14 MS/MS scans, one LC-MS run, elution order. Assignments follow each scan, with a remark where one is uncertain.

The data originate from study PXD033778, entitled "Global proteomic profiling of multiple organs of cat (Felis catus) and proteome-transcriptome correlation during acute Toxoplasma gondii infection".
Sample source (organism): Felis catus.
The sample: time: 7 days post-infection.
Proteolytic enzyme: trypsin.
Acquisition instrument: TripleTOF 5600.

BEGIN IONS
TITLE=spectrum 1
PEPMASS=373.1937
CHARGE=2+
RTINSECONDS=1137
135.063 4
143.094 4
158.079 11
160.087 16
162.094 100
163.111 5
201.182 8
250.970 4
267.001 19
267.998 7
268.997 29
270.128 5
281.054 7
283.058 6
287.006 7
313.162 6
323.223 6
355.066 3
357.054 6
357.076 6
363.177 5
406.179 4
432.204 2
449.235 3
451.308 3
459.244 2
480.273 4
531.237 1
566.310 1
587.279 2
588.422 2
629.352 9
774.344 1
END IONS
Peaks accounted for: none made
Assignment: no reliable match
Precursor neutral mass: 744.373 Da

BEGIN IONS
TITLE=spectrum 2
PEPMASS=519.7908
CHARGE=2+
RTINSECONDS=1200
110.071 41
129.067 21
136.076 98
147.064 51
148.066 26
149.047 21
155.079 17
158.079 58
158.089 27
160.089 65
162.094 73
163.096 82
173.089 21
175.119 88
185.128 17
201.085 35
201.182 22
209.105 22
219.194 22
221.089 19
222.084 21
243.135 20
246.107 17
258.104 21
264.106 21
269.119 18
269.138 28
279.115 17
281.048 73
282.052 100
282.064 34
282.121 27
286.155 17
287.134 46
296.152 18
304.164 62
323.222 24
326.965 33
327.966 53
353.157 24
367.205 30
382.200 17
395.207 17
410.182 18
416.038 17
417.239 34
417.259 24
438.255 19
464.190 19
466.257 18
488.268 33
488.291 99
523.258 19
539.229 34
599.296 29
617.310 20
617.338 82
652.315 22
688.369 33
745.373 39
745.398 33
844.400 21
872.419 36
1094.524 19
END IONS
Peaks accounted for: none made
Assignment: none found
Precursor neutral mass: 1037.567 Da

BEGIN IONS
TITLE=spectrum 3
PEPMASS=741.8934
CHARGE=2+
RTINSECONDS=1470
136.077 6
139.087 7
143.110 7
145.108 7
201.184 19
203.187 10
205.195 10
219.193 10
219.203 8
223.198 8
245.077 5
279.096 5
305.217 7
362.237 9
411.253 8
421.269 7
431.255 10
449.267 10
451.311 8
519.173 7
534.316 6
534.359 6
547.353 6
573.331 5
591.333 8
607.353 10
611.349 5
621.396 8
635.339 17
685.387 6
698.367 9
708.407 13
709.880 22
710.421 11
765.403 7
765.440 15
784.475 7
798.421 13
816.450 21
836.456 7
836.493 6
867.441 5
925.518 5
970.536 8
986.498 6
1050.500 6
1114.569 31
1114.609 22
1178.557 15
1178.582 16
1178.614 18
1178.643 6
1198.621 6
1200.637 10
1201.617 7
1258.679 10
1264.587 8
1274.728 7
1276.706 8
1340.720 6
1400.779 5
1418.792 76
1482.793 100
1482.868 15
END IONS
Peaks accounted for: 451.311 y1, 685.387 y3, 362.237 b1, 449.267 b2, 635.339 b3, 798.421 b4, 534.359 y2-64, 970.536 y5-64, 431.255 b2-18, 867.441 b5-18, 421.269 a2, 607.353 a3, 1482.793 precursor, 136.077 immonium Y
Assignment: [+304.2054]-GSWYSM[+15.9949]K[+304.2054], 0.90
Formula: C53[13C]14H103N15[15N]2O18S
Bonds covered: 5 of 6
Precursor neutral mass: 1481.772 Da

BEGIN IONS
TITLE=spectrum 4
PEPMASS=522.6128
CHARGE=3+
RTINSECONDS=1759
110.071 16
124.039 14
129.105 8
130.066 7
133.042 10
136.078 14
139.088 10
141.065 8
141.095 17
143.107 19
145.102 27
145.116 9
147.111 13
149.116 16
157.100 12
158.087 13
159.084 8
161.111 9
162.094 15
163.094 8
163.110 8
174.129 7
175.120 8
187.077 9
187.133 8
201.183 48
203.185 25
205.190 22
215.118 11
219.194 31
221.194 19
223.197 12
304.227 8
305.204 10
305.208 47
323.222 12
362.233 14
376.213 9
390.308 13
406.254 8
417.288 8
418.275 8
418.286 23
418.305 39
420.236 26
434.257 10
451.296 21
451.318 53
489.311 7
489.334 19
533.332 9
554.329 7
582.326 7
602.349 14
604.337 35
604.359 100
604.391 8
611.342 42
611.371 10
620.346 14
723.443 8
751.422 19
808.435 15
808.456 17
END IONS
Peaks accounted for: 451.318 y1, 611.342 y2, 489.334 b2, 604.359 b3, 751.422 b4, 808.456 b5, 390.308 a1, 133.042 immonium C(cam)
Assignment: [+304.2054]-IADFGM[+15.9949]C[+57.0215]K[+304.2054], 0.95 or [+304.2054]-LADFGM[+15.9949]C[+57.0215]K[+304.2054], 0.05
The I/L forms fit the peaks equally well.
Formula: C54[13C]14H112N16[15N]2O19S2
Bonds covered: 6 of 7
Precursor neutral mass: 1564.817 Da

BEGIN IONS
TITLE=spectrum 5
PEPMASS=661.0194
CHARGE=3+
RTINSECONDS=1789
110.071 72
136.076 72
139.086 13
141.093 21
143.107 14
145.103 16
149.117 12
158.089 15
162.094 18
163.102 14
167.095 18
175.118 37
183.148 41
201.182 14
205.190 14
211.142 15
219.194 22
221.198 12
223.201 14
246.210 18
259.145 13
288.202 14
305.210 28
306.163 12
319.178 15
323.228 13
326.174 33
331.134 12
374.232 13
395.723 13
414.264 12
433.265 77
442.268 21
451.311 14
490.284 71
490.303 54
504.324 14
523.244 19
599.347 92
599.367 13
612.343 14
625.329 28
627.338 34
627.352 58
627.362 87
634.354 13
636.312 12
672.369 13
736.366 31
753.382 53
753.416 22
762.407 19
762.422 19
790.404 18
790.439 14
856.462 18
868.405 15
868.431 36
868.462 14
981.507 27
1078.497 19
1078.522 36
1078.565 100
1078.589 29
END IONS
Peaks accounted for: 175.118 y1, 625.329 y5, 753.382 y6, 868.405 y7, 981.507 y8, 1078.565 y9, 433.265 b1, 490.284 b2, 627.352 b3, 790.404 b4, 158.089 y1-17, 259.145 y2-17, 736.366 y6-17, 599.367 a3, 110.071 immonium H, 136.076 immonium Y, 305.210 whole tag
Assignment: [+304.2054]-QGHYLPLDQSVYTR, 0.99
Formula: C82[13C]7H137N24[15N]O26
Bonds covered: 10 of 13
Precursor neutral mass: 1980.036 Da

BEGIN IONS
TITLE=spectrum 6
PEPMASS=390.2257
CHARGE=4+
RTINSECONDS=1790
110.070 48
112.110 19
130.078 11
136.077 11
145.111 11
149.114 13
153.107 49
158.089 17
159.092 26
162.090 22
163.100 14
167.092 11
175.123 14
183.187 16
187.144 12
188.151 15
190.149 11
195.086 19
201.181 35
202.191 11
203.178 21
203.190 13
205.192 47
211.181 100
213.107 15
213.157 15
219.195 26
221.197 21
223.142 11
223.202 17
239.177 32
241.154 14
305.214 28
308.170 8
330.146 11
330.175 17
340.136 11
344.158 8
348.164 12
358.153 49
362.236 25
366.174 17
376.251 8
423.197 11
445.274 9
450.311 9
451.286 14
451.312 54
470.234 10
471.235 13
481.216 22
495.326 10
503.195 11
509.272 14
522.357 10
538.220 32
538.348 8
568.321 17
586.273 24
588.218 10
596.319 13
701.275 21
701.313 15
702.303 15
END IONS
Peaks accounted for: none made
Assignment: no reliable match
Precursor neutral mass: 1556.874 Da

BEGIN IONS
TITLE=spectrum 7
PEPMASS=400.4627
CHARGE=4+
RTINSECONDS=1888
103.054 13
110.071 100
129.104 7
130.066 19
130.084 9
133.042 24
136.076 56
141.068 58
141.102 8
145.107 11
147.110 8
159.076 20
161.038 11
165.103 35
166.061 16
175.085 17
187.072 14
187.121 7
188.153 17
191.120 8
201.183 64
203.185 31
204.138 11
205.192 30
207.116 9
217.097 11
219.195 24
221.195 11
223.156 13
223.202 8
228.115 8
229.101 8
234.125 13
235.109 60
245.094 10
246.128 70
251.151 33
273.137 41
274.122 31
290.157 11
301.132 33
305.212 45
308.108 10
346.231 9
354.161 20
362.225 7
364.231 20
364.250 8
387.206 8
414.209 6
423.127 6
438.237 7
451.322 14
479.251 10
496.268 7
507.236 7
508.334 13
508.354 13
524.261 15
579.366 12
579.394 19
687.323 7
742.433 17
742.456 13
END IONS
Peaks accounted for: none made
Assignment: no confident match
Precursor neutral mass: 1597.822 Da

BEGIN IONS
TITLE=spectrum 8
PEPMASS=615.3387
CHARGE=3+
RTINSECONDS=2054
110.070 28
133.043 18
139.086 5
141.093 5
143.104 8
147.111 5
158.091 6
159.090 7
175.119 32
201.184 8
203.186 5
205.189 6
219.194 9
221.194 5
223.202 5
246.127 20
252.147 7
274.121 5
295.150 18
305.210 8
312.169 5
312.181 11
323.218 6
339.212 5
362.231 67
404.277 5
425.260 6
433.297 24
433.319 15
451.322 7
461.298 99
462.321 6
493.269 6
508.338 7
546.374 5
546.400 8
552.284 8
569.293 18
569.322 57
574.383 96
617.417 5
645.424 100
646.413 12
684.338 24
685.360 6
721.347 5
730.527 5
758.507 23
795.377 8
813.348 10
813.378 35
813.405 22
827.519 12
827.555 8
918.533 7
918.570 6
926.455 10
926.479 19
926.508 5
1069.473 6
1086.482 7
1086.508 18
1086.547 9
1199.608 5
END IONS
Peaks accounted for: 175.119 y1, 312.181 y2, 425.260 y3, 569.322 y5, 684.338 y6, 813.378 y7, 926.479 y8, 1086.508 y9, 362.231 b1, 461.298 b2, 574.383 b3, 645.424 b4, 758.507 b5, 918.533 b6, 158.091 y1-17, 295.150 y2-17, 552.284 y5-17, 795.377 y7-18, 1069.473 y9-17, 546.400 a3, 246.127 int LC[+57.0215]-28, 274.121 int LC[+57.0215], 110.070 immonium H, 133.043 immonium C(cam), 305.210 whole tag
Assignment: [+304.2054]-GVIALC[+57.0215]IEDGSIHR, 0.99
Formula: C72[13C]7H134N23[15N]O24S
Bonds covered: 12 of 13
Precursor neutral mass: 1842.994 Da

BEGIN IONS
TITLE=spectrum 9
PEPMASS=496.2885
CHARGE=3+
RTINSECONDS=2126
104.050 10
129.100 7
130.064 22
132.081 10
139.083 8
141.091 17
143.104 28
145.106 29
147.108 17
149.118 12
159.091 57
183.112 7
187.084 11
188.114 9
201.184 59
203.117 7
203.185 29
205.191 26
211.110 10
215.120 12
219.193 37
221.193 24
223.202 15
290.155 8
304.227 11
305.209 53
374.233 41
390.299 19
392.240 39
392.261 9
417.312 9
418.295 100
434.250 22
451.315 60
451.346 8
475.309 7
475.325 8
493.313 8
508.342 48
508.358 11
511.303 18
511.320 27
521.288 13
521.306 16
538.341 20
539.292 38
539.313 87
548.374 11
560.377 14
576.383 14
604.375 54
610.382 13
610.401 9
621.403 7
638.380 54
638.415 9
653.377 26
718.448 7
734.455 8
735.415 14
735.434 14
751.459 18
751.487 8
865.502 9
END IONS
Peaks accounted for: 451.315 y1, 538.341 y2, 653.377 y3, 418.295 b1, 604.375 b2, 735.415 b3, 390.299 a1, 576.383 a2, 104.050 immonium M, 159.091 immonium W, 305.209 whole tag
Assignment: [+304.2054]-IWMVDSK[+304.2054], 0.75
Precursor neutral mass: 1485.844 Da

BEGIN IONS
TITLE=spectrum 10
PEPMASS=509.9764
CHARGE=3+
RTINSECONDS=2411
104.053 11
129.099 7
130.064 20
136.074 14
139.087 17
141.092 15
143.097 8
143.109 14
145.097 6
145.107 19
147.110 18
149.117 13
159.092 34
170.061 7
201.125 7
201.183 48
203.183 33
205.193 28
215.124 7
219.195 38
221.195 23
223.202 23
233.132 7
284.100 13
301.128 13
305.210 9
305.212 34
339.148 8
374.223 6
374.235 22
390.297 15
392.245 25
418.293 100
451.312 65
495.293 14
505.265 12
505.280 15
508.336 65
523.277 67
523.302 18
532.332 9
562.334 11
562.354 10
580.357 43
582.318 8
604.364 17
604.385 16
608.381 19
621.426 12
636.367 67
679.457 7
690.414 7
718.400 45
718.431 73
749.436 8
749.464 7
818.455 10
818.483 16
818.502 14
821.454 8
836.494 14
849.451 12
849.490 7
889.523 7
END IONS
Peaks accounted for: 451.312 y1, 508.336 y2, 621.426 y3, 392.245 b1, 523.277 b2, 636.367 b3, 749.464 b4, 836.494 b5, 505.280 b2-18, 818.483 b5-18, 889.523 b6-18, 495.293 a2, 608.381 a3, 104.053 immonium M, 305.212 whole tag
Assignment: [+304.2054]-SMLLSAIGK[+304.2054], 0.90
Formula: C54[13C]14H122N16[15N]2O18S
Bonds covered: 8 of 8
Precursor neutral mass: 1526.907 Da

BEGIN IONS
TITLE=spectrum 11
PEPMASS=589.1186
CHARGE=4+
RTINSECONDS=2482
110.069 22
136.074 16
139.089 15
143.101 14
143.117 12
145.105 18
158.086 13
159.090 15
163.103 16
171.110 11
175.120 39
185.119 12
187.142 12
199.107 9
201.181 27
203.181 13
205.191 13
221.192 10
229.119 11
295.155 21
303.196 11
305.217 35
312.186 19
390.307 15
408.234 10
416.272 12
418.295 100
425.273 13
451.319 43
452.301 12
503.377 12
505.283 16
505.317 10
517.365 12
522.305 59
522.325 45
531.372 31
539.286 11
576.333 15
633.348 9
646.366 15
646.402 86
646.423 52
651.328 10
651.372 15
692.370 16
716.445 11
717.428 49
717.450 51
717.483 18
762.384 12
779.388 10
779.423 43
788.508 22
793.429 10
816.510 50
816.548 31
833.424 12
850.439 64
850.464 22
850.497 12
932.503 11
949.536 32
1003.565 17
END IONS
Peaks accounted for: none made
Assignment: none found
Precursor neutral mass: 2352.445 Da

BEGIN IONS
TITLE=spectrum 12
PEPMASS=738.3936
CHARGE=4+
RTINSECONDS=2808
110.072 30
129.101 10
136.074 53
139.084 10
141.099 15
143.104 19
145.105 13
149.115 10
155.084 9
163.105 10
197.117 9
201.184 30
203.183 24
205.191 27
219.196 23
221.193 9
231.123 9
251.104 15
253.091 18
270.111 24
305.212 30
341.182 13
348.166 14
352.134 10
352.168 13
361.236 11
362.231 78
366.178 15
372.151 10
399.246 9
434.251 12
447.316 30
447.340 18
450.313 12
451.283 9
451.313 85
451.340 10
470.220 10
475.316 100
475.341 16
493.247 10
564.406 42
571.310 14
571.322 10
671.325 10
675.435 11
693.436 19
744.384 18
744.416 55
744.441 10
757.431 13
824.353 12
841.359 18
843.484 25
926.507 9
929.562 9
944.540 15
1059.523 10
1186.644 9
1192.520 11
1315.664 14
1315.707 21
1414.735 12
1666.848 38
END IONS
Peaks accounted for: 451.313 y1, 564.406 y2, 693.436 y3, 362.231 b1, 475.316 b2, 744.416 b5, 843.484 b6, 944.540 b7, 1186.644 b9, 1315.664 b10, 1414.735 b11, 1666.848 b13, 675.435 y3-18, 926.507 b7-18, 447.316 a2, 253.091 int HD, 348.166 int EVH-18, 366.178 int EVH, 372.151 int NQE, 470.220 int PGDVT, 110.072 immonium H, 136.074 immonium Y, 305.212 whole tag
Assignment: [+304.2054]-GLPGDVTNQEVHDLLSDYELK[+304.2054], 0.99
Formula: C116[13C]14H208N32[15N]2O43
Bonds covered: 12 of 20
Precursor neutral mass: 2949.545 Da

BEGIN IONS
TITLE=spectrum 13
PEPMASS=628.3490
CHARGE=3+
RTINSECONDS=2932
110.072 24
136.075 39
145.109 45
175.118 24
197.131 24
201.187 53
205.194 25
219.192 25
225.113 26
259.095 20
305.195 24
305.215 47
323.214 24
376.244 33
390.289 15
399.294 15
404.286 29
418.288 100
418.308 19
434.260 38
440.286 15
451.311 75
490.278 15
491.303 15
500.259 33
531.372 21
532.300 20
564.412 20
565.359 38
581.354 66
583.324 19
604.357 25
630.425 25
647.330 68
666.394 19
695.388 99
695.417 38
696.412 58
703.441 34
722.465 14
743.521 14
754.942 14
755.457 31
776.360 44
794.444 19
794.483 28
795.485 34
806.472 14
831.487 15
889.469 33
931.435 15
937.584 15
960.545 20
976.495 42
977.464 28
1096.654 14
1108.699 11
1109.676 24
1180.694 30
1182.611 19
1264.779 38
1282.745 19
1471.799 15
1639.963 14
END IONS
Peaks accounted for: 175.118 y1, 500.259 y4, 647.330 y5, 776.360 y6, 889.469 y7, 976.495 y8, 581.354 b2, 695.417 b3, 794.483 b4, 110.072 immonium H, 136.075 immonium Y, 305.215 whole tag
Assignment: [+304.2054]-LYNVISLEFSHTR, 0.98
Formula: C79[13C]7H135N22[15N]O24
Bonds covered: 9 of 12
Precursor neutral mass: 1882.025 Da

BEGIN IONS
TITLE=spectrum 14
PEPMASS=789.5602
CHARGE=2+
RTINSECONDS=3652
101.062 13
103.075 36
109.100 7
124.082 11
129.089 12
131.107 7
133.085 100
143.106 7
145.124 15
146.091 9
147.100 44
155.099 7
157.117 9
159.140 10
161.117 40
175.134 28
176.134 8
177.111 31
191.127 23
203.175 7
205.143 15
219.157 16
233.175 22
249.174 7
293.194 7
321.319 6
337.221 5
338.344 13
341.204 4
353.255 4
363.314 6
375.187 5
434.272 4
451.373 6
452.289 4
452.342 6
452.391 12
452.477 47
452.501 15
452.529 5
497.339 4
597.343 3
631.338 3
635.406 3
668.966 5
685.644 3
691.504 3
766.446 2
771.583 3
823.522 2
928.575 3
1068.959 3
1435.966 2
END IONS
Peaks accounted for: none made
Assignment: no peptide assigned
Precursor neutral mass: 1577.106 Da